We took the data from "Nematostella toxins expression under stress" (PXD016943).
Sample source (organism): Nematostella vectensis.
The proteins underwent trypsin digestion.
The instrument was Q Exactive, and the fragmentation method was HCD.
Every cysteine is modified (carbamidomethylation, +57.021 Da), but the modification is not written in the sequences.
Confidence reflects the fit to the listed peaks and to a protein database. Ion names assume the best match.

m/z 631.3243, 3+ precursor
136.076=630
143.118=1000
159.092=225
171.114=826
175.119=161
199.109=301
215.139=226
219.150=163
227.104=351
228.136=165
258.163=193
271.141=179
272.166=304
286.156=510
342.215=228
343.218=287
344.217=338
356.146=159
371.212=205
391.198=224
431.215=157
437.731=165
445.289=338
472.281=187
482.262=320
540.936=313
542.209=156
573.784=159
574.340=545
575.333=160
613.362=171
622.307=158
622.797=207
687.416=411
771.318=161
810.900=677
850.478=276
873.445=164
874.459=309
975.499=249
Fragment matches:
* 445.289 = y4
* 574.340 = y5
* 687.416 = y6
* 344.217 = y6^2
* 850.478 = y7
* 810.900 = y14^2
* 540.936 = y14^3
* 171.114 = b2
* 272.166 = b3
* 143.118 = a2
* 199.109 = int. TP
* 215.139 = int. LT
* 227.104 = int. PE
* 356.146 = int. PEE
* 542.209 = int. PEEAD
* 136.076 = Imm-Y
Leading candidate: GLTPEEADTQYLEAARK
Posterior probability: 90%
Close rivals: none close
PTMs: none; Molecular formula: C81H130N22O30; Error: +9.9 ppm; Share of listed intensity explained: 57%; Cleavages seen: 6 of 16; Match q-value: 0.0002; Protein: FERM domain-containing protein (NEMVEDRAFT_v1g21807, A7SJJ3); Residues: 150-166; Measured neutral mass: 1890.951 Da